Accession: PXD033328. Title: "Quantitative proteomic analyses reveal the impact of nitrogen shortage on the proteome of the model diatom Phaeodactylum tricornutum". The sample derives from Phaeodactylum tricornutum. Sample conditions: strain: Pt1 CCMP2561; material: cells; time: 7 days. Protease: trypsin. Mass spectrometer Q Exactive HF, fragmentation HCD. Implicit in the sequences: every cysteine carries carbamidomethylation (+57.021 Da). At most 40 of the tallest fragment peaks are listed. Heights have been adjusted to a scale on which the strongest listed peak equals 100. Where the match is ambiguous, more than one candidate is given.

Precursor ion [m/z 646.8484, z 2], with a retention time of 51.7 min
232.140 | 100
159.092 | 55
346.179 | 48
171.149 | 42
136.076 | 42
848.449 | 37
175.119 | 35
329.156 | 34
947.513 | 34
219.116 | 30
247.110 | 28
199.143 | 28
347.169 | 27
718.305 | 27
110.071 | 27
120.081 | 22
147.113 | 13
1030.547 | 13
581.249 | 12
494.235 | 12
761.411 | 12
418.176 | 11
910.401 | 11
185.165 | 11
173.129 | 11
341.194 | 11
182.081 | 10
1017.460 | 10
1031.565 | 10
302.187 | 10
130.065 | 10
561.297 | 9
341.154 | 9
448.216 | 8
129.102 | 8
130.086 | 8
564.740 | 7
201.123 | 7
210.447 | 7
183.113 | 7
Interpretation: VVM[Oxidation]VSSILTN[Deamidated]GR
Est. probability: 99%
Modified residues: oxidation on M3 and deamidation on N10
Elemental formula: C54H97N15O19S
Monoisotopic mass: 1291.6806 Da
Precursor mass error: +1.3 ppm
Matched intensity: 60%
Backbone bonds with an ion: 9 of 11
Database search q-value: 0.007
From protein: NAD(P)-binding domain-containing protein (PHATRDRAFT_10747, B7FUD8)
Protein's organism: Phaeodactylum tricornutum
Identified fragments: 175.119 y1, 232.140 y2, 347.169 y3, 448.216 y4, 561.297 y5, 761.411 y7, 848.449 y8, 947.513 y9, 199.143 b2, 346.179 b3, 329.156 y3-H2O, 1030.547 y10-CH4SO, 171.149 a2, 173.129 int. SI-CO, 183.113 int. SI-H2O, 201.123 int. SI, 219.116 int. VM[Oxidation]-CO, 247.110 int. VM[Oxidation]